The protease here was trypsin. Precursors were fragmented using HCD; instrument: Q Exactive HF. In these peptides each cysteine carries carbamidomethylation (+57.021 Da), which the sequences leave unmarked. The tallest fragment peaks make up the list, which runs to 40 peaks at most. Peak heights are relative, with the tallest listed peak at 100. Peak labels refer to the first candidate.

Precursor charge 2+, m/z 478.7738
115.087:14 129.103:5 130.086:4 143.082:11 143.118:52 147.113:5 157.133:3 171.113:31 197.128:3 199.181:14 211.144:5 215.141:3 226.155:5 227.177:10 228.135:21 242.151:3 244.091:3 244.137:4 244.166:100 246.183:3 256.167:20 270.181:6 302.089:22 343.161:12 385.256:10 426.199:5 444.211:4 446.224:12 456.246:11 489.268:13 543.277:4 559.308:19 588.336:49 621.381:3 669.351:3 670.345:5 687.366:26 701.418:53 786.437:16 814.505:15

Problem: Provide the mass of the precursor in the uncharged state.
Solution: With 1.00728 as the proton mass, (m/z − 1.00728) × 2 = 955.533 Da.

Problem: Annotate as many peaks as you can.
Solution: 147.113: y1 +K, 244.166: y2 +P, 446.224: y4 +SD, 559.308: y5 +L, 687.366: y6 +Q, 786.437: y7 +V, 171.113: b2 +GL, 270.181: b3 +V, 129.103: y1-H2O, 130.086: y1-NH3, 226.155: y2-H2O, 669.351: y6-H2O, 670.345: y6-NH3, 143.118: a2, 228.135: int. VQ, 242.151: int. QL, 444.211: int. QLSD

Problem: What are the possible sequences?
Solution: GLVQLSDPK 0.99
Another precursor seems to contribute: AAILVNEVK (2+), giving 143.082: b2, 246.183: y2, 256.167: b3, 489.268: y4, 588.336: y5, 701.418: y6, 814.505: y7